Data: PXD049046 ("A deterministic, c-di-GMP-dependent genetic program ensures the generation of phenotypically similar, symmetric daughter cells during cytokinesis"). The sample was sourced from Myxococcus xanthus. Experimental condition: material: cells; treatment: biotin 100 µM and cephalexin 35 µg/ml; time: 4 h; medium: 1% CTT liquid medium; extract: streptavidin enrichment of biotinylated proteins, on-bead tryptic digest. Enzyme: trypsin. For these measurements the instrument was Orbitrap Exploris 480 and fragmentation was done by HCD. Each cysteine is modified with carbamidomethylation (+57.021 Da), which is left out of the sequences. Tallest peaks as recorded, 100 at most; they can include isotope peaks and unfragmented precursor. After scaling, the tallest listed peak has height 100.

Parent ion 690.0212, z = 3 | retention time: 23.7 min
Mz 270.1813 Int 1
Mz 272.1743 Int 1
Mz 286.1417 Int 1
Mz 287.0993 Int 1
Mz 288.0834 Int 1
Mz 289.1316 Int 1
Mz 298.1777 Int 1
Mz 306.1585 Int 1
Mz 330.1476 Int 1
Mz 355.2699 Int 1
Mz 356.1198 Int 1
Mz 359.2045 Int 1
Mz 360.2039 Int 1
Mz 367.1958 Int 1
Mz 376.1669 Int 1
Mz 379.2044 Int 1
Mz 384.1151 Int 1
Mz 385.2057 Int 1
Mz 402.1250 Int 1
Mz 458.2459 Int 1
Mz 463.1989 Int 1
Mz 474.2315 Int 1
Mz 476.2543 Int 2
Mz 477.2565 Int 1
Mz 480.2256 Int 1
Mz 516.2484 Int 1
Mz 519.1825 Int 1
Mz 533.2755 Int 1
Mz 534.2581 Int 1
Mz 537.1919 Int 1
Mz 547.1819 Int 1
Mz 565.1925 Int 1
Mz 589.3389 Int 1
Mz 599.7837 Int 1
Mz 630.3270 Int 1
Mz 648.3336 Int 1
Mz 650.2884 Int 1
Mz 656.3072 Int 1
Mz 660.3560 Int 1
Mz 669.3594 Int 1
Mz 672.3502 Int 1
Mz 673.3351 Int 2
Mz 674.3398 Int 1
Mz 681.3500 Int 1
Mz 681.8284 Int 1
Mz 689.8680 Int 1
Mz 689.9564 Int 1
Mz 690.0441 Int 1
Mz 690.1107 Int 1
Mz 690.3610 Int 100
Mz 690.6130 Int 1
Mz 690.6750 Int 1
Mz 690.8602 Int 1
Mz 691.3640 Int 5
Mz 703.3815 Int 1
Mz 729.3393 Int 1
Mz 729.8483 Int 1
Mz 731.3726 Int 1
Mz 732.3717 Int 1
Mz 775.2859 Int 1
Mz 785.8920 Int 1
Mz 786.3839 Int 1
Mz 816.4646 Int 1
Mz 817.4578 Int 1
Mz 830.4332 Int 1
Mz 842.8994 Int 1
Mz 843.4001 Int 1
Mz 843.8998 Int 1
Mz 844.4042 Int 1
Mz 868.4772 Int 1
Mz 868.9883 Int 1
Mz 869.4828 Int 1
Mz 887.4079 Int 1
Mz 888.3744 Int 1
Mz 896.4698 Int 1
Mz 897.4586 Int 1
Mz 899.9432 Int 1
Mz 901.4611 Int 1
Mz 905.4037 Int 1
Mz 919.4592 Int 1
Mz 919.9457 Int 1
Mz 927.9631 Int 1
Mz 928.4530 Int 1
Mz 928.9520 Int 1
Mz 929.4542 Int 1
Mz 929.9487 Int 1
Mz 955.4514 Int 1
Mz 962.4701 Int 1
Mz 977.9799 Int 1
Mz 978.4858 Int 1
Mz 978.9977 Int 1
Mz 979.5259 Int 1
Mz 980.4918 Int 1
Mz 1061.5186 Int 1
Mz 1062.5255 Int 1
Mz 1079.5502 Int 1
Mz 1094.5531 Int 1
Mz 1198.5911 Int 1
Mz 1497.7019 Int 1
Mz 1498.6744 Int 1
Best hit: IVGIDLGTTHCAVASVDPSR (prob. 99%)
Mods: only the fixed ones | Theoretical neutral mass: 2067.0419 Da | Precursor error: -0.1 ppm | Explained intensity: 7% | Cleavages seen: 13 of 19 | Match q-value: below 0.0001
Matched peaks:
| m/z | ion |
|---|---|
| 928.4530 | y18^2+ |
| 928.9520 | y18^2+ isotope |
| 359.2045 | y3 |
| 929.4542 | y18^2+ 2nd isotope |
| 843.8998 | y16^2+ isotope |
| 843.4001 | y16^2+ |
| 270.1813 | b3 |
| 660.3560 | b13-H2O^2+ |
| 731.3726 | y7 |
| 844.4042 | y16^2+ 2nd isotope |
| 978.4858 | y19^2+ isotope |
| 729.3393 | y14^2+ |
| 785.8920 | y15^2+ |
| 385.2057 | internal VGID |
| 977.9799 | y19^2+ |
| 1061.5186 | y10 |
| 929.9487 | y18^2+ 3rd isotope |
| 669.3594 | b13^2+ |
| 830.4332 | y8 |
| 599.7837 | y11^2+ |
| 286.1417 | internal GID |
| 901.4611 | y9 |
| 919.4592 | y18-H2O^2+ |
| 1062.5255 | y10 isotope |
| 919.9457 | y18-NH3^2+ |
| 474.2315 | y4 |
| 732.3717 | y7 isotope |
| 899.9432 | y17^2+ |
Further peaks fit a co-eluting peptide: GGGDDYLNLPMTK [z=2] - b4 287.0993, y3 379.2044, b5 402.1250, y4 476.2543, b6 565.1925, y5 589.3389, y6 703.3815, y7 816.4646, b9 905.4037, y8 979.5259, y9 1094.5531